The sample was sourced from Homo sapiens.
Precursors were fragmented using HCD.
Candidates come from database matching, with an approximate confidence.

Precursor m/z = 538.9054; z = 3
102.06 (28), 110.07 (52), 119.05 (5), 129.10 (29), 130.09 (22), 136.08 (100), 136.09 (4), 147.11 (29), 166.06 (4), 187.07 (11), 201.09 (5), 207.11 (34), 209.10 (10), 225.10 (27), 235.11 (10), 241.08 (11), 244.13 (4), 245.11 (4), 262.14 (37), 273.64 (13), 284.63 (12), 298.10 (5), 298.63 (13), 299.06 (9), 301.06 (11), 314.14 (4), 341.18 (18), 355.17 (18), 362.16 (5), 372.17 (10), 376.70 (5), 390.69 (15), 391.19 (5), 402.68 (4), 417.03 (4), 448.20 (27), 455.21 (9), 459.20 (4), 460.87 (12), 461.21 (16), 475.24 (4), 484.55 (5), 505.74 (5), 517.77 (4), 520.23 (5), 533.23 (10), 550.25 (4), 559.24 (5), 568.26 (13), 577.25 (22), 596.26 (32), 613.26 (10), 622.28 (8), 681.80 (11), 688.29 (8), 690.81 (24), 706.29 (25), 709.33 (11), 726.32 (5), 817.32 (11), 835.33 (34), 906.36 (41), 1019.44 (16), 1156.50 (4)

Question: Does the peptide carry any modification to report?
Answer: None to report.

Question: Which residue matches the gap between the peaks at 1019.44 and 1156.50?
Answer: The gap equals 137.06 and corresponds to histidine (H), which has a residue mass of 137.06.

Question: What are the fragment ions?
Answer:
102.06 immonium E
110.07 immonium H
129.10 y1-H2O
130.09 y1-NH3
136.08 immonium Y
147.11 y1
187.07 internal-EG
201.09 internal-AE
207.11 a2
209.10 internal-AH
225.10 internal-HS
235.11 b2
244.13 y2-H2O
245.11 y2-NH3
262.14 y2
298.63 b5++
355.17 b6++
362.16 internal-HSH
372.17 b3
390.69 b7++
448.20 y4
455.21 b8++
459.20 b4
460.87 y12+++
461.21 y12+++ 13C
475.24 internal-HSHL
484.55 y13+++
533.23 precursor-NH3+++
559.24 y5-H2O
568.26 a5
577.25 y5
596.26 b5
613.26 y11-H2O++
622.28 y11++
681.80 y12-H2O++
688.29 y6-H2O
690.81 y12++
706.29 y6
709.33 b6
726.32 y13++
817.32 y7-H2O
835.33 y7
906.36 y8
1019.44 y9
1156.50 y10

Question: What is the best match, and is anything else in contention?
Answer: YAHSHLAEEEGEDK
Estimated confidence: confident, 99%